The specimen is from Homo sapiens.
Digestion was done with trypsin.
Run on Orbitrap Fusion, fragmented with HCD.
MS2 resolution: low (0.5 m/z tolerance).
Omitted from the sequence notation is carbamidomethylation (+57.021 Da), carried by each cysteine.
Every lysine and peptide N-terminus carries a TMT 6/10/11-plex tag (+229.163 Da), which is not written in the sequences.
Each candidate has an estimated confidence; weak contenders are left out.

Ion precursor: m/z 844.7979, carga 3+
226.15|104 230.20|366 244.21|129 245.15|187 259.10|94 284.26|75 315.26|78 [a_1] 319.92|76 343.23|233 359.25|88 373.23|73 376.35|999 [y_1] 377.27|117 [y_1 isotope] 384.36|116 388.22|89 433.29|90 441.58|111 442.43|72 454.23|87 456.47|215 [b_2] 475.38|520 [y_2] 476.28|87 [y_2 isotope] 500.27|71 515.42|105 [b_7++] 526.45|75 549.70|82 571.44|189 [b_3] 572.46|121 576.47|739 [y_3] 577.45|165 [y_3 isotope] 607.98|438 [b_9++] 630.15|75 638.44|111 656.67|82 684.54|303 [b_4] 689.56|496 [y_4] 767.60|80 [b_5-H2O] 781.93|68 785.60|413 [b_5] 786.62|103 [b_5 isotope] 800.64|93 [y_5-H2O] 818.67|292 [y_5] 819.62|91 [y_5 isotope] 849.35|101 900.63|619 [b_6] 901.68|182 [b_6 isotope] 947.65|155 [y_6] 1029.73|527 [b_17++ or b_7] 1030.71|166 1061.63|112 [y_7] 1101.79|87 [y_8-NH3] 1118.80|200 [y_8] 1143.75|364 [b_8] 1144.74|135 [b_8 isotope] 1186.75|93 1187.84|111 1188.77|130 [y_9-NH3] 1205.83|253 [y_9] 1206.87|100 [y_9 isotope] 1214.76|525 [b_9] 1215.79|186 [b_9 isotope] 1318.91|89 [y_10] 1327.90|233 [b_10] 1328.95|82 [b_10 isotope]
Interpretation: LIS[+27.9949]LTDENALSGNEELTVK
Certainty: 85%
Competing matches: nothing close
PTMs: formylation on S3
Formula: C104[13C]8H188N24[15N]2O39
Calculated monoisotopic mass: 2531.3736 Da
Error: -0.7 ppm
Explained intensity: 75%
Source protein: Endoplasmin (HSP90B1, P14625)
Position in protein: 117-135
Observed mass: 2531.372 Da
Order taken from the database: L1-I2